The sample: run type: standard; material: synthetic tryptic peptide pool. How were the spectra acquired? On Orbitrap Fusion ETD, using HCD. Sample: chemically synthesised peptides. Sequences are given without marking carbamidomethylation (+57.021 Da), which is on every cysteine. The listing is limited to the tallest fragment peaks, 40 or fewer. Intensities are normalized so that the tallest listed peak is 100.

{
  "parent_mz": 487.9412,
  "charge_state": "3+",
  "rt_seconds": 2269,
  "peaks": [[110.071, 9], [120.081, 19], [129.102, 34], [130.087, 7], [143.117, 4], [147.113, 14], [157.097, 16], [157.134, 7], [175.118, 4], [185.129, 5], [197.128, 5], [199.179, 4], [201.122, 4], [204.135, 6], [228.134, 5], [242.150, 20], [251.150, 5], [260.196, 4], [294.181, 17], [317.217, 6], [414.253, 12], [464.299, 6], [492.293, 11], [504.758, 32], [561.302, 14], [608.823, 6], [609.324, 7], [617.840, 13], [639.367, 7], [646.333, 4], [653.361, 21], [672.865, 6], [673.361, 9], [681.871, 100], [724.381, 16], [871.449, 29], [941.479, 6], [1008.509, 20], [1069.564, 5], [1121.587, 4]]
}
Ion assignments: 147.113 (y1) | 294.181 (y2) | 724.381 (y6) | 871.449 (y7) | 1008.509 (y8) | 504.758 (y8++) | 1121.587 (y9) | 561.302 (y9++) | 617.840 (y10++) | 653.361 (y11++) | 681.871 (y12++) | 157.097 (b2) | 228.134 (b3) | 130.087 (y1-NH3) | 609.324 (y10-NH3++) | 673.361 (y12-NH3++) | 129.102 (a2) | 157.134 (int. AL-CO) | 185.129 (int. AL) | 242.150 (int. GAL) | 251.150 (int. LH) | 110.071 (H immonium) | 120.081 (F immonium)
Suggested sequence: VGALLHFGNMKFK
Reliability: confident
Mods: none; Monoisotopic mass: 1460.7962 Da; Precursor mass error: +3.8 ppm; Matched intensity: 81%; Peptide ends: one end was not made by the enzyme